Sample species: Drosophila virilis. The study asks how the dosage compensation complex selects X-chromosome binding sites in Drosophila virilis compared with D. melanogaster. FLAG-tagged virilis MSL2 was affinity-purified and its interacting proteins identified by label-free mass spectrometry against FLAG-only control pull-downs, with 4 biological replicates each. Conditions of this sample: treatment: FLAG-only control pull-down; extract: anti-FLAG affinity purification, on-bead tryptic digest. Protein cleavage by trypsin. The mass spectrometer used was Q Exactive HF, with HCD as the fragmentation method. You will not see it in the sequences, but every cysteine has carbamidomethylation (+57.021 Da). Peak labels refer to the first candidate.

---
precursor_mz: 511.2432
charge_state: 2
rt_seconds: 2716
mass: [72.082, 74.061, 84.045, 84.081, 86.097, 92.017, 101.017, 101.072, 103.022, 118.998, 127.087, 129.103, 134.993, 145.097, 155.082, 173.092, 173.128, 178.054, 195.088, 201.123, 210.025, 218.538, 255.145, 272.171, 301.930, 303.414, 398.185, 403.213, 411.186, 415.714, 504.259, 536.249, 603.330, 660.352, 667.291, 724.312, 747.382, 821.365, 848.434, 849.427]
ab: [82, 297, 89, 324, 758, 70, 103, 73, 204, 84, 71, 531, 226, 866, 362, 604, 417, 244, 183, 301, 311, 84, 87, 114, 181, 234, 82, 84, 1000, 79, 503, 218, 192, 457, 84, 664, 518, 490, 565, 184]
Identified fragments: 536.249: y5 | 667.291: y6 +M | 724.312: y7 +G | 821.365: y8 +P | 411.186: y8++ | 201.123: b2 +LS | 129.103: y1-H2O | 173.128: a2 | 84.081: immonium K-NH3 | 86.097: immonium L/I
Best candidate: LSPGMGMSNK
Certainty: 0.90
Next best: none found
Modified residues: none; Molecular formula: C41H72N12O14S2; Explained intensity: 40%; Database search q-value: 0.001
Likely interfering peptide: TATSGVTMPR (2+), giving 173.092: b2 | 272.171: y2 | 403.213: y3 | 504.259: y4 | 603.330: y5 | 660.352: y6 | 747.382: y7 | 848.434: y8